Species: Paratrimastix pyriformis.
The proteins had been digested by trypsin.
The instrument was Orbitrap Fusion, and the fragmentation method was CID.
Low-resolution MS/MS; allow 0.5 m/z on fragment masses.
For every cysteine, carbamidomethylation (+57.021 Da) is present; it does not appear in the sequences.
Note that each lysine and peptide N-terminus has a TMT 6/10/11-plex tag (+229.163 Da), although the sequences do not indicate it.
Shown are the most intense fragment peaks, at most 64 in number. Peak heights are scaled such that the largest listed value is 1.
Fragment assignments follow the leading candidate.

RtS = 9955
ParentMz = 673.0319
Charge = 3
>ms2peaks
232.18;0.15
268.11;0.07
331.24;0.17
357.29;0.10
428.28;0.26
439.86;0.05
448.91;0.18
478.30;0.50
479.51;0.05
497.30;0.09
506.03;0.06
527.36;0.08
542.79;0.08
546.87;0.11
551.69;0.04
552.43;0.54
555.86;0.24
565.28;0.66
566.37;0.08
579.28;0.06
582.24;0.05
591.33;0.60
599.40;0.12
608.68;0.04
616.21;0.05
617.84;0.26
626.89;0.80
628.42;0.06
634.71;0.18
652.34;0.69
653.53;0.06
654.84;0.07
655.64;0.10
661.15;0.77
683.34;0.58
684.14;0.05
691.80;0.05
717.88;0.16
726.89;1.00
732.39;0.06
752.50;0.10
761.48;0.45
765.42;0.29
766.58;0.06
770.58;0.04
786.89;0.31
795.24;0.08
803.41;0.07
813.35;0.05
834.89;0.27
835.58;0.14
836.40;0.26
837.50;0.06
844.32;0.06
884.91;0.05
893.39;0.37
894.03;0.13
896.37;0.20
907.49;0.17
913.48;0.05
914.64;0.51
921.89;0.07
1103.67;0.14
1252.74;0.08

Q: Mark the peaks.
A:
| m/z | ion |
|---|---|
| 232.18 | y2 |
| 331.24 | y3 |
| 478.30 | y4 |
| 565.28 | y5 |
| 652.34 | y6 |
| 765.42 | y7 |
| 836.40 | y8 |
| 907.49 | y9 |
| 1103.67 | y11 |
| 552.43 | y11²⁺ |
| 579.28 | b3 |
| 813.35 | b5 |
| 914.64 | b6 |
| 555.86 | b8²⁺ |
| 591.33 | b9²⁺ |
| 1252.74 | b10 |
| 626.89 | b10²⁺ |
| 683.34 | b11²⁺ |
| 726.89 | b12²⁺ |
| 770.58 | b13²⁺ |
| 893.39 | b15²⁺ |
| 921.89 | b16²⁺ |
| 896.37 | b6-H2O |
| 546.87 | b8-H2O²⁺ |
| 582.24 | b9-H2O²⁺ |
| 617.84 | b10-H2O²⁺ |
| 717.88 | b12-H2O²⁺ |
| 761.48 | b13-H2O²⁺ |
| 834.89 | b14-H2O²⁺ |
| 566.37 | y5 isotope |
| 653.53 | y6 isotope |
| 766.58 | y7 isotope |
| 837.50 | y8 isotope |

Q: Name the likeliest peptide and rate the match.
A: AFMFSTPVAAISSFVGR
Probability correct: 0.99

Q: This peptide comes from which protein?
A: Tenascin (PAPYR_951, A0ABQ8UT77), residues 2868 to 2884; number of other genes with the same peptide: 1.

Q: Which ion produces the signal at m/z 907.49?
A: That's y9 at m/z 907.49, in other words the last 9 residues (AAISSFVGR), charge 1+.